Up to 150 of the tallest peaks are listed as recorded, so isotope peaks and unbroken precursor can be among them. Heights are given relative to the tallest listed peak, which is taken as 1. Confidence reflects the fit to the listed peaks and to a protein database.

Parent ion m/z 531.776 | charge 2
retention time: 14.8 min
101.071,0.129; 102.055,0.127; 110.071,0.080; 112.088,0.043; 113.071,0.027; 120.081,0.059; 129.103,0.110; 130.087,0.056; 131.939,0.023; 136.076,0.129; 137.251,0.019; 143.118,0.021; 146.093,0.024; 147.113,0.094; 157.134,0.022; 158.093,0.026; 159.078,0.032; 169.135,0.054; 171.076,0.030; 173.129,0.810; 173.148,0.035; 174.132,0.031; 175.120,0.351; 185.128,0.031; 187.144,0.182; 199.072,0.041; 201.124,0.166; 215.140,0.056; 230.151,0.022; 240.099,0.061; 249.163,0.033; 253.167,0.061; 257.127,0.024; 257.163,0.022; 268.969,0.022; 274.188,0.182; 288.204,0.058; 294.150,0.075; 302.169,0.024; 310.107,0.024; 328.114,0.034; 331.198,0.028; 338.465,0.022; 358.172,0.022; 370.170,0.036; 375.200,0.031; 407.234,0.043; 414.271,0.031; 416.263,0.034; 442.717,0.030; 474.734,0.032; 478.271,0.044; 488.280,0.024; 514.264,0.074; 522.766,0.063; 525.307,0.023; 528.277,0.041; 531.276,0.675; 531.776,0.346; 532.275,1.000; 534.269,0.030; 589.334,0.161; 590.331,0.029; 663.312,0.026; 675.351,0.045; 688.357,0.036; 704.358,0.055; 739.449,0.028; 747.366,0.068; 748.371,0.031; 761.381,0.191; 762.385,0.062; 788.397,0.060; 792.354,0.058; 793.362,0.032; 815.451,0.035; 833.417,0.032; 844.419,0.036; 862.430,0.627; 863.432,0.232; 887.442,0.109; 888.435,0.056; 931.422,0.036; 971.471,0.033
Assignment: TVTGDTLAER, 0.99
Modified residues: none; Chemical formula: C43H75N13O18; Intensity explained: 46%; Protein's organism: Saccharomyces cerevisiae; Cleavage: one end was not made by the enzyme
Peaks accounted for: 173.13 a2+, 862.43 y8+, 175.12 y1+, 531.78 precursor++, 863.43 y8+ isotope, 761.38 y7+, 187.14 int(TL-CO), 201.12 b2+, 589.33 y5+, 102.06 imm E, 522.77 precursor-H2O++, 762.39 y7+ isotope, 215.14 int(TL), 704.36 y6+, 112.09 imm R-NH3, 688.36 b7+, 844.42 y8-H2O+, 159.08 int(TG), 185.13 int(LA), 174.13 a2+ isotope, 375.20 y3+, 158.09 y1-NH3+, 488.28 y4+, 302.17 b3+, 358.17 y3-NH3+, 157.13 int(LA-CO)

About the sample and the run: Sample source (organism): Saccharomyces cerevisiae. Percoll-gradient purified mitochondria from YPGlyA-grown cells, guanidine lysis, acetone precipitation, tryptic digestion; Evosep One with Orbitrap Exploris 480, DDA positive mode; searches include phosphoadenosine (HKSTY) and phosphorylation variable modifications. Sample conditions: material: mitochondria; genotype: wild type; method: Orbitrap Exploris 480, DDA positive mode. Cleavage enzyme: trypsin. Acquired with HCD fragmentation.